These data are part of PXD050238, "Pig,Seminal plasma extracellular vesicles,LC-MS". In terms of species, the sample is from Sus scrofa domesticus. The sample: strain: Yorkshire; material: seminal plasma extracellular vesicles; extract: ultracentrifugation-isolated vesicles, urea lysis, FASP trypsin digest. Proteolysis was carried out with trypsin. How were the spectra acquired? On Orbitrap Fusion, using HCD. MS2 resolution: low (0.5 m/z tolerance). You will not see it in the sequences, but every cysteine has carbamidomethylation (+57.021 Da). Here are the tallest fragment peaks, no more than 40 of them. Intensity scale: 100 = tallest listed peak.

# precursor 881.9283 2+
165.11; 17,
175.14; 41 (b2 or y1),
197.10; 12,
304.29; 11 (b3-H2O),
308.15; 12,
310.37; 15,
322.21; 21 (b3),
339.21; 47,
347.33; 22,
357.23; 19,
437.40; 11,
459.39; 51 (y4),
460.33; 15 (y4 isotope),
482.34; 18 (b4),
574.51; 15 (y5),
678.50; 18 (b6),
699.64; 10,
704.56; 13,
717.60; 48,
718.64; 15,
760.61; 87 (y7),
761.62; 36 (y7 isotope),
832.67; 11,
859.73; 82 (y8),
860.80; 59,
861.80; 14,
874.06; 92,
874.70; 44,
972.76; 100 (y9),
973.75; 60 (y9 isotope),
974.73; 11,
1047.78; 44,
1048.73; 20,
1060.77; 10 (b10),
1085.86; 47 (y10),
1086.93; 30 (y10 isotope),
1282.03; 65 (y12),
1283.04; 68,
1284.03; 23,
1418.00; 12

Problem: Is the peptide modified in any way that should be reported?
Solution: Yes, modified as follows: oxidation on M3.

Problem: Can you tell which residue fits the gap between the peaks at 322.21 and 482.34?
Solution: The two peaks differ by 160.13; this matches cysteine (C) with carbamidomethylation, residue mass 160.03.

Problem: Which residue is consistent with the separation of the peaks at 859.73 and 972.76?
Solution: The distance between the peaks is 113.03, which fits the residue mass of leucine or isoleucine (L/I), 113.08.

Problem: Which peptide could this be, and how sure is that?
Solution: SSM[Oxidation]CPVIIVGEDGQVR
Posterior probability: 99%
Alternatives: n/a